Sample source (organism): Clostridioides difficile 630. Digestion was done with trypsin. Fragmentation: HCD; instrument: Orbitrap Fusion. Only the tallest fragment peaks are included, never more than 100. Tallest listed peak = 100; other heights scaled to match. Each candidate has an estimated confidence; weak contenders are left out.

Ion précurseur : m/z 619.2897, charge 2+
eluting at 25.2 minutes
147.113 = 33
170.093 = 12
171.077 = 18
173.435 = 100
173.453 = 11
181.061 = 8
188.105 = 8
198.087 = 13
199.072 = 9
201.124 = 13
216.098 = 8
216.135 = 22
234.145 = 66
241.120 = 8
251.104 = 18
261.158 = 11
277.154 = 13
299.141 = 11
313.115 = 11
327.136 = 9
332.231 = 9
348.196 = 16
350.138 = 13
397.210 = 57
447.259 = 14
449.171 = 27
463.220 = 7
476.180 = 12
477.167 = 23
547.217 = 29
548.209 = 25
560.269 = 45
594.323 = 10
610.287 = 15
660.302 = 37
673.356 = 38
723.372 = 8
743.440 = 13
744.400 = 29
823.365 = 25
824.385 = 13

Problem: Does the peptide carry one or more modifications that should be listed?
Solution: No, none to report.

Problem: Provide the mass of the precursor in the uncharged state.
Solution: Applying (m/z − 1.00728) × 2 yields 1236.565 Da.

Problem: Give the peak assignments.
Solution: 147.113 (y1); 188.105 (a2); 198.087 (b2-H2O); 199.072 (b2-NH3); 216.098 (b2); 216.135 (y2-H2O); 234.145 (y2); 251.104 (int YS); 277.154 (int LY); 299.141 (int YY-CO); 313.115 (b3-H2O); 327.136 (int YY); 350.138 (int DYA); 397.210 (y3); 463.220 (int DYAL); 476.180 (b4-H2O); 477.167 (b4-NH3); 547.217 (b5-H2O); 560.269 (y4); 610.287 (prec-H2O++); 660.302 (b6-H2O); 673.356 (y5); 744.400 (y6); 823.365 (b7-H2O)

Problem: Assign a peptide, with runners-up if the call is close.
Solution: QSDYALYYSK
Probability correct: 99%

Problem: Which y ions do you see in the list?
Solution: y1, y2, y3, y4, y5 and y6.

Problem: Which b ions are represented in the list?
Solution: b2.

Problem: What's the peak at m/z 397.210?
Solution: You are looking at y3 at m/z 397.210, which corresponds to the last 3 residues (YSK), charge 1+.